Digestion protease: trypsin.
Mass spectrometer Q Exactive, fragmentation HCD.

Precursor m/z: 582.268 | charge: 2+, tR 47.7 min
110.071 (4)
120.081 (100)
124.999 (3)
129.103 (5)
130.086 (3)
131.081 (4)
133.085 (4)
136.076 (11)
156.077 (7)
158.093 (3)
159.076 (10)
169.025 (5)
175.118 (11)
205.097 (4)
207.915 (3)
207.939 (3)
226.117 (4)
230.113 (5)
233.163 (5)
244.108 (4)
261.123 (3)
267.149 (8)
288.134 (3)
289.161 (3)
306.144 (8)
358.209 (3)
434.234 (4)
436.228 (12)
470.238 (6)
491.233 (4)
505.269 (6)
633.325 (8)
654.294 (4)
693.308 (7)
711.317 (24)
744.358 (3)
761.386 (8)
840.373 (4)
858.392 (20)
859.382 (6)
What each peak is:
175.12: y1
289.16: y2
436.23: y3
654.29: y4
711.32: y5
858.39: y6
159.08: b2
306.14: b3
158.09: y1-NH3
288.13: b3-H2O
131.08: a2
205.10: internal-GF
120.08: Imm-F
Match: TGFFGW[Dioxidation]FNR
Reliability: 0.90
Monoisotopic mass: 1162.5196 Da | Intensity explained: 61% | Bond coverage: 7 of 8 | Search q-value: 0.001 | Precursor neutral mass: 1162.521 Da